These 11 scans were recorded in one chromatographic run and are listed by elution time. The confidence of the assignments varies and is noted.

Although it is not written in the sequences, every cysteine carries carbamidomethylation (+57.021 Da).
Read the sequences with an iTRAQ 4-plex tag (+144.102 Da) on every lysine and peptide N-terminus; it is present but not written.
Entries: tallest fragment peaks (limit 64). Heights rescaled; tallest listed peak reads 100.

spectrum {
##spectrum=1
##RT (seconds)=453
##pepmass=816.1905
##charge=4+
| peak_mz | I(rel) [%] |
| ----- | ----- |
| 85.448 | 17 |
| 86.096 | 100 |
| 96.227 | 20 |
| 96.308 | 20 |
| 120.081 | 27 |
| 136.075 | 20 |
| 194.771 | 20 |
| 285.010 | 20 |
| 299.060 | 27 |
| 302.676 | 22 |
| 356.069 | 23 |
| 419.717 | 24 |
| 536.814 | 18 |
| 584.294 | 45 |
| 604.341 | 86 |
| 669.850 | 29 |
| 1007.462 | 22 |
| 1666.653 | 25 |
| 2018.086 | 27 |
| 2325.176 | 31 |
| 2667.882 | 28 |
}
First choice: GHSNIQGLTDLGLLSQSLPGYM[Oxidation]TLPSEK isolated at M+1
Assignment confidence: 0.50
Alternative assignments: GHSNIQGLTDLGLLSQSLP[Oxidation]GYMTLPSEK isolated at M+1 (prob. 0.05)
Explained peaks (top candidate): 86.096 [imm. L/I]; 136.075 [imm. Y]; 302.676 [y4++]; 419.717 [b7++]; 584.294 [b10++]; 604.341 [y4+]

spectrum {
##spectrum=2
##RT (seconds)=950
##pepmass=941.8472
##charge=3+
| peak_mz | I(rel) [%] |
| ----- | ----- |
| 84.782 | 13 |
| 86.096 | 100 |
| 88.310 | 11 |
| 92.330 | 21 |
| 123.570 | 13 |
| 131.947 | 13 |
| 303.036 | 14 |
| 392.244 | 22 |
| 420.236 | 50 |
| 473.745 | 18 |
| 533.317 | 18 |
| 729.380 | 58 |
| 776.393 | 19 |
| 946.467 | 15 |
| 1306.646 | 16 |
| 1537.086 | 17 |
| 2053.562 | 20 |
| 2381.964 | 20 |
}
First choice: FQLQDIM[Oxidation]MDFKGPVPAGLLIER isolated at M+1
Assignment confidence: 0.30
Alternative assignments: FQLQDIMM[Oxidation]DFKGPVPAGLLIER isolated at M+1 (prob. 0.25)
Explained peaks (top candidate): 86.096 [imm. L/I]; 392.244 [a2+]; 420.236 [b2+]; 533.317 [b3+]; 776.393 [b5+]

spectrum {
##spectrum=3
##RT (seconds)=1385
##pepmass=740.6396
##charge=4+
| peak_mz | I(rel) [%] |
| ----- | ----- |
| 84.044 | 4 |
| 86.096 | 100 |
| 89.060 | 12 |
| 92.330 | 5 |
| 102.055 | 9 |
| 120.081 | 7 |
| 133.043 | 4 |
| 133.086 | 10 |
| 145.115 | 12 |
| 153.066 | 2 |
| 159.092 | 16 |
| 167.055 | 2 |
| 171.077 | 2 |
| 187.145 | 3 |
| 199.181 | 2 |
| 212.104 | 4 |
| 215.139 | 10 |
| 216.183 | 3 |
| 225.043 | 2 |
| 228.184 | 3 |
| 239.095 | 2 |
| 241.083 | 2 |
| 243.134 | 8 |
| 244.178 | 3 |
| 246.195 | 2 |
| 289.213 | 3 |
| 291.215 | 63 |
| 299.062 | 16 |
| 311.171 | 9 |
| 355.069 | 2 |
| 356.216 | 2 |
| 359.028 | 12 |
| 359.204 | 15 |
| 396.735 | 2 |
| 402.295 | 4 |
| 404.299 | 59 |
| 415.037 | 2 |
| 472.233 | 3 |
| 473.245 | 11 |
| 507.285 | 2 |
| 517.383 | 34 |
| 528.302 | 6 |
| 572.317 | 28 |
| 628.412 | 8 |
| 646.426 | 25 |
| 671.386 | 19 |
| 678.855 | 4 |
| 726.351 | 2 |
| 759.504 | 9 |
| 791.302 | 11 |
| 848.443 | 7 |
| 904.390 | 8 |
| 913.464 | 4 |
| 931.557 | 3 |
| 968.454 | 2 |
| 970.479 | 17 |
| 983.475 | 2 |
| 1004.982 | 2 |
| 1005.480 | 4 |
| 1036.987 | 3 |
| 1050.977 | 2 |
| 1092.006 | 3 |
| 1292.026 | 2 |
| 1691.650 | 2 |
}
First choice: VN[Deamidated]NVVWDLDRPLEEDCTLELLK
Assignment confidence: 0.98
Residues whose order the peaks leave open: W6-R10, P11-E13, E14-D15, C16-T17
Explained peaks: 84.044 [imm. E-H2O]; 86.096 [imm. L/I]; 102.055 [imm. E]; 133.043 [imm. C(cam)]; 159.092 [imm. W]; 187.145 [int. TL-CO]; 215.139 [int. TL]; 216.183 [a1+]; 243.134 [int. LE]; 244.178 [b1+]; 291.215 [y1+]; 356.216 [int. LEL]; 359.204 [b2+]; 404.299 [y2+]; 473.245 [b3+]; 517.383 [y3+]; 572.317 [b4+]; 628.412 [y4-H2O+]; 646.426 [y4+]; 671.386 [b5+]; 678.855 [b10++]; 759.504 [y5+]; 848.443 [b13++]; 970.479 [b15++]; 1092.006 [b17-H2O++]

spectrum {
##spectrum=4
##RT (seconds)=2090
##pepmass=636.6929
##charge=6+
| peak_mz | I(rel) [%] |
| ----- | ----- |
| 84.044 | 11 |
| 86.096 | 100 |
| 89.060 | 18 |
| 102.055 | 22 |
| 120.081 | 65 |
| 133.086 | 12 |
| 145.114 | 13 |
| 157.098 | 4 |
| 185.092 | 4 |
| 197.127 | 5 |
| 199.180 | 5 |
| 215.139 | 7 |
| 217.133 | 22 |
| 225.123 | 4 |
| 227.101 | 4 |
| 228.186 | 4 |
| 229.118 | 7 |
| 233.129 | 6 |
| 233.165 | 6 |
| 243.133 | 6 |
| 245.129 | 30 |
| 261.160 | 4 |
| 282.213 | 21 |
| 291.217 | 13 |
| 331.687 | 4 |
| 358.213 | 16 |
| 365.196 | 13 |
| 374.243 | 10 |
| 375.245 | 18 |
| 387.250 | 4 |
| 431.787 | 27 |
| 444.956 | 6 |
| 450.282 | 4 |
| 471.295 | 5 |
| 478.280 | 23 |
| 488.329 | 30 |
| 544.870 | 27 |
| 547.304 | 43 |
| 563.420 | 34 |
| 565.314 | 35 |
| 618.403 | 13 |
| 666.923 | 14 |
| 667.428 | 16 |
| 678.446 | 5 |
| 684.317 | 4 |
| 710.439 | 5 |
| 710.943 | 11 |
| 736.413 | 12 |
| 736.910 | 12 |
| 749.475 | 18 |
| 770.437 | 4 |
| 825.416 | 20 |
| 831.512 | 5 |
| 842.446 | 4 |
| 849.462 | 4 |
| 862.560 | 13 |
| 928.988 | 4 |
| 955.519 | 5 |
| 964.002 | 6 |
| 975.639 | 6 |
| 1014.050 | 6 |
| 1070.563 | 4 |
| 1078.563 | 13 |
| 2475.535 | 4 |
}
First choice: no peptide assigned

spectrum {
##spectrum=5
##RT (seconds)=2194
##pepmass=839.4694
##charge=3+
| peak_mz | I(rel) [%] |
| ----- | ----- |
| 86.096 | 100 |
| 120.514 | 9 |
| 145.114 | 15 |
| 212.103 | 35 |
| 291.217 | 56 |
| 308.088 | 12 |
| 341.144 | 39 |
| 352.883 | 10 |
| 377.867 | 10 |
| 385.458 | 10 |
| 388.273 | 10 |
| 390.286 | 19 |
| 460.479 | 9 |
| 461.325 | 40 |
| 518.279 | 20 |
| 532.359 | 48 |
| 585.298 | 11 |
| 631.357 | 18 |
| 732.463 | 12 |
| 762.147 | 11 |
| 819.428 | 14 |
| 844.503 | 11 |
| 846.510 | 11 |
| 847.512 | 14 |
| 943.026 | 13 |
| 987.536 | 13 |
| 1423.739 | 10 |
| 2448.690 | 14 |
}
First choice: EMLIADGIDPNELLNSLAAVK isolated at M+2
Assignment confidence: 0.80
Alternative assignments: EMLIADGIDPNELLN[Deamidated]SLAAVK isolated at M+1 (prob. 0.10)
Explained peaks (top candidate): 86.096 [imm. L/I]; 212.103 [int. PN]; 291.217 [y1+]; 390.286 [y2+]; 461.325 [y3+]; 518.279 [b3+]; 532.359 [y4+]; 631.357 [b4+]; 732.463 [y6+]; 846.510 [y7+]; 847.512 [y7+ iso1]; 987.536 [b8+]

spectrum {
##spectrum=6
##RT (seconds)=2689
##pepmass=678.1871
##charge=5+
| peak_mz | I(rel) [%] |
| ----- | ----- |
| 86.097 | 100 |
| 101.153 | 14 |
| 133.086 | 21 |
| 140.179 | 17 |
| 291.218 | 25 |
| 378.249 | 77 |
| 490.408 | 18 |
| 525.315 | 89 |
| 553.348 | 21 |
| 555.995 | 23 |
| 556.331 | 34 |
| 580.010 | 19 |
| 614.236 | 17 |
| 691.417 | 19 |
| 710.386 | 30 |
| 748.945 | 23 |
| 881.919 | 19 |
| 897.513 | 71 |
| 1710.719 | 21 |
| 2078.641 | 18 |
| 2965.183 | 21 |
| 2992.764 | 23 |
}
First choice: LANKPGVHIYNLGAGVGNSVLDVVNAFSK isolated at M+1
Assignment confidence: 0.80
Alternative assignments: LANKPGVHIYNLGAGVGN[Deamidated]SVLDVVNAFSK (prob. 0.05)
Explained peaks (top candidate): 86.097 [imm. L/I]; 291.218 [y1+]; 378.249 [y2+]; 525.315 [y3+]; 553.348 [b8++]; 555.995 [b13+++]; 556.331 [b13+++ iso1]; 691.417 [b10++]; 710.386 [y5+]; 897.513 [b15++]

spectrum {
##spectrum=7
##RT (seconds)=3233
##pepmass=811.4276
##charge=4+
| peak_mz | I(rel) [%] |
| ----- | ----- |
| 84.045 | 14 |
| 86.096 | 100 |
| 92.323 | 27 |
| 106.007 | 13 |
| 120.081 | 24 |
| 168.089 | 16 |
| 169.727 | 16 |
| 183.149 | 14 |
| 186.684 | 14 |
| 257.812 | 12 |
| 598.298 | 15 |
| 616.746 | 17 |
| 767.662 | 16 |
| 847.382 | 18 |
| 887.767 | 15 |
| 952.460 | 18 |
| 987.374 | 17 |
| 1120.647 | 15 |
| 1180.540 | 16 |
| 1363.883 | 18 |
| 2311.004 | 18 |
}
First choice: GTAETDQLAPIVPLNPGDLTFLGGEDGQK isolated at M+1
Assignment confidence: 0.50
Alternative assignments: GTAETDQLAPIVPLN[Deamidated]PGDLTFLGGEDGQK (prob. 0.05)
Explained peaks (top candidate): 84.045 [imm. E-H2O]; 86.096 [imm. L/I]; 120.081 [imm. F]; 598.298 [y10++]; 847.382 [b7+]

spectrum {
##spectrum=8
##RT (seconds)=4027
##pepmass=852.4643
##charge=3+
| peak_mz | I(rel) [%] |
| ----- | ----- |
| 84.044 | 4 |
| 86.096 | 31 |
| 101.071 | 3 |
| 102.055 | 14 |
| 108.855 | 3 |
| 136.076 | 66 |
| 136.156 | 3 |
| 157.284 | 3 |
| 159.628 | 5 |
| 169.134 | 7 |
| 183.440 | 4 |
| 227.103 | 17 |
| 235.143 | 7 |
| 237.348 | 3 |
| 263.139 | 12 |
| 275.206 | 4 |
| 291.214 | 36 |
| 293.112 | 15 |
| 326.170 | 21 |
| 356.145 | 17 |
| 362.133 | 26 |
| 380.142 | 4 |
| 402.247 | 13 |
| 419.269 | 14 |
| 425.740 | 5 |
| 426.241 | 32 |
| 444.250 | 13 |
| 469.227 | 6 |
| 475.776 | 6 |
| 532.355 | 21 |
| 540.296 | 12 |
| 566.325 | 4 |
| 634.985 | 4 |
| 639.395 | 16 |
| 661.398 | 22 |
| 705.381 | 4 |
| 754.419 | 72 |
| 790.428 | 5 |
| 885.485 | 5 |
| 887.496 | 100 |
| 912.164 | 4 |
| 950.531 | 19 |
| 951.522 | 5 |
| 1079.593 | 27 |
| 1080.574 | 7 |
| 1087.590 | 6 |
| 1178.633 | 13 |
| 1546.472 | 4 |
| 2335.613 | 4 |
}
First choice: AELKSLSDTLEEVLSSSGEK isolated at M+1
Assignment confidence: 0.30
Alternative assignments: GSLVGM[Oxidation]VTFDSVAEIRNNLTK (prob. 0.20)
Explained peaks (top candidate): 84.044 [imm. E-H2O]; 86.096 [imm. L/I]; 102.055 [imm. E]; 291.214 [y1+]; 326.170 [y5++]; 402.247 [y2-H2O+]; 426.241 [y7++]; 475.776 [y8++]; 540.296 [y9++]; 950.531 [y8+]; 1079.593 [y9+]

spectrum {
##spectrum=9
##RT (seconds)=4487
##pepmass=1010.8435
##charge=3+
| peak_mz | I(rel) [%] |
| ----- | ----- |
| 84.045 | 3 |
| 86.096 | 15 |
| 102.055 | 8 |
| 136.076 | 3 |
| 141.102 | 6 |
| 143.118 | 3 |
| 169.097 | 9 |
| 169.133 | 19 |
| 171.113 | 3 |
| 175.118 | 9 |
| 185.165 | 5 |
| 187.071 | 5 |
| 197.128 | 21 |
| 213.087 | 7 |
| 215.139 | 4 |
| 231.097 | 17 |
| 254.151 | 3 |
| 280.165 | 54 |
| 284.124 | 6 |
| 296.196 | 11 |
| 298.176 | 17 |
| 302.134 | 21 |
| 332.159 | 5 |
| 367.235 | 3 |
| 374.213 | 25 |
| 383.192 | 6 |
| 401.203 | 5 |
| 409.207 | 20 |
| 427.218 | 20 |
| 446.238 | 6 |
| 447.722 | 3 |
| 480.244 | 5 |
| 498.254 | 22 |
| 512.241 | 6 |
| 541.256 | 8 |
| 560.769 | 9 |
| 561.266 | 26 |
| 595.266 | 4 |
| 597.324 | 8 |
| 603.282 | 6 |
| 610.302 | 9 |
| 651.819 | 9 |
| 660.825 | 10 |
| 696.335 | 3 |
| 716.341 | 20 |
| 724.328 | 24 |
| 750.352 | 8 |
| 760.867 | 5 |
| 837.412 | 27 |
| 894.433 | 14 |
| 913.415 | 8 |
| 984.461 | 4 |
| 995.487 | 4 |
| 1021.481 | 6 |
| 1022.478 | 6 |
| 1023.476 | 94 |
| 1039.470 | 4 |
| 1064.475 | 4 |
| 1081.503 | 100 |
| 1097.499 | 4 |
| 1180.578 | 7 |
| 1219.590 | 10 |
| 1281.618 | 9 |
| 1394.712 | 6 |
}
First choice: unassigned

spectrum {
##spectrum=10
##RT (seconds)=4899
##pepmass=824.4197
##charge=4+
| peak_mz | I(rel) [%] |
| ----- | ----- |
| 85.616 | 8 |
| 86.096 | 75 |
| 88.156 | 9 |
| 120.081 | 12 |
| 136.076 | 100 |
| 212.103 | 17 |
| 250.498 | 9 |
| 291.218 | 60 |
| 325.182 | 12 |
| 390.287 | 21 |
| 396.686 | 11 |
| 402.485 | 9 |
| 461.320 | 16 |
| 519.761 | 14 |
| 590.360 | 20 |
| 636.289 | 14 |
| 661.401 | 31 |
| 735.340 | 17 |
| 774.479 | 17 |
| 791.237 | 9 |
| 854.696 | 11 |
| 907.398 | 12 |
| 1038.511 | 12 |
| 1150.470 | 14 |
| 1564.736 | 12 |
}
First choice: GM[Oxidation]N[Deamidated]TAVGDEGGYAPNLGSNAEALAVIAEAVK
Assignment confidence: 0.85
Residues whose order the peaks leave open: G1-A5, G7-D8, E9-G11, Y12-V25
Explained peaks: 86.096 [imm. L/I]; 136.076 [imm. Y]; 212.103 [int. PN]; 291.218 [y1+]; 390.287 [y2+]; 461.320 [y3+]; 590.360 [y4+]; 636.289 [b5+]; 661.401 [y5+]; 735.340 [b6+]; 774.479 [y6+]; 907.398 [b8+]; 1150.470 [b11+]

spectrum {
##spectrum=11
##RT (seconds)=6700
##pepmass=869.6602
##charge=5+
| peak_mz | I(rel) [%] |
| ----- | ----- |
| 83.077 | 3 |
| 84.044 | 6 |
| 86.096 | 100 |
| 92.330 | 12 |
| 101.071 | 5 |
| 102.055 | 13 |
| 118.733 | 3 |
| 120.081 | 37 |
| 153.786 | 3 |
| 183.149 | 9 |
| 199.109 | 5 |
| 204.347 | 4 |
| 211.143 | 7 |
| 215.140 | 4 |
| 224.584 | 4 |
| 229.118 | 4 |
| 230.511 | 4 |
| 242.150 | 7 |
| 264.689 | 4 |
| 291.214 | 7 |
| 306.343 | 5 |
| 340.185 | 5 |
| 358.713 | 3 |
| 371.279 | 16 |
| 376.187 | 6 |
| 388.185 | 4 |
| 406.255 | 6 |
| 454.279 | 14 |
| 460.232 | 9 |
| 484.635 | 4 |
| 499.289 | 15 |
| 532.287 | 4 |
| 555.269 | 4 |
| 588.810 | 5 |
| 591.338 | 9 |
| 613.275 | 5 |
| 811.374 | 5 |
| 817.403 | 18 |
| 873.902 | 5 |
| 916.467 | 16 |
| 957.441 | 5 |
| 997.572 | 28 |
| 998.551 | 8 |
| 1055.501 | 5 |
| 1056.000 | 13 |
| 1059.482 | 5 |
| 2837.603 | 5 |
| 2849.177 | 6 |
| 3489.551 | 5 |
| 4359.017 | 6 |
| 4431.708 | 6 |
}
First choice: IIPTLEEGLQLPSPTATSQLPLESDAVECLNYQHYK isolated at M+1
Assignment confidence: 0.45
Alternative assignments: IIPTLEEGLQLPSPTATSQLPLESDAVECLN[Deamidated]YQHYK (prob. 0.05)
Explained peaks (top candidate): 84.044 [imm. E-H2O]; 86.096 [imm. L/I]; 101.071 [imm. Q]; 102.055 [imm. E]; 291.214 [y1+]; 340.185 [int. PLE]; 371.279 [b2+]; 388.185 [int. ATSQ]; 454.279 [y2+]; 591.338 [y3+]; 997.572 [b8+]; 1055.501 [y16++]; 1056.000 [y16++ iso1]

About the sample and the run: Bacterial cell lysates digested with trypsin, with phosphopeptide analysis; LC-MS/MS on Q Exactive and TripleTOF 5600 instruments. Recorded for this sample: organism: Helicobacter pylori. Protease used: trypsin.